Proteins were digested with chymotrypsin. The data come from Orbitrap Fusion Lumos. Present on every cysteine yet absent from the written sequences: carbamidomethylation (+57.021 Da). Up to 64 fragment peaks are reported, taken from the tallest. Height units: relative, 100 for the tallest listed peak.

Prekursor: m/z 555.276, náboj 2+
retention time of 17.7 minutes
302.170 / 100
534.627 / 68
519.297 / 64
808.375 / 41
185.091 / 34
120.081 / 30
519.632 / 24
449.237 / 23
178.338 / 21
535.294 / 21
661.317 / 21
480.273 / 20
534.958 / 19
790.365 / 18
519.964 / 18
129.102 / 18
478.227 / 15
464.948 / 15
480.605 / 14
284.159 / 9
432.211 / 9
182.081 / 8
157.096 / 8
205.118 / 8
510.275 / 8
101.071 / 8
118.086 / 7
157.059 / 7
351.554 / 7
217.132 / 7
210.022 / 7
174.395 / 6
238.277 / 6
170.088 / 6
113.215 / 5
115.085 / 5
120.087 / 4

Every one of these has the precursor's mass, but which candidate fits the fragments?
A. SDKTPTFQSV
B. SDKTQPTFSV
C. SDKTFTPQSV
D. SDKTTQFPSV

Chosen: D (SDKTTQFPSV). Matched b and y fragment ions: 3 for A, 3 for B, 3 for C and 7 for D.

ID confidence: 99%
What each peak is: imm. Q = 101.071, y1 = 118.086, imm. F = 120.081, y2 = 205.118, y3-18 = 284.159, y3 = 302.170, b4 = 432.211, y4 = 449.237, internal TTQF = 478.227, b6 = 661.317, b7-18 = 790.365, b7 = 808.375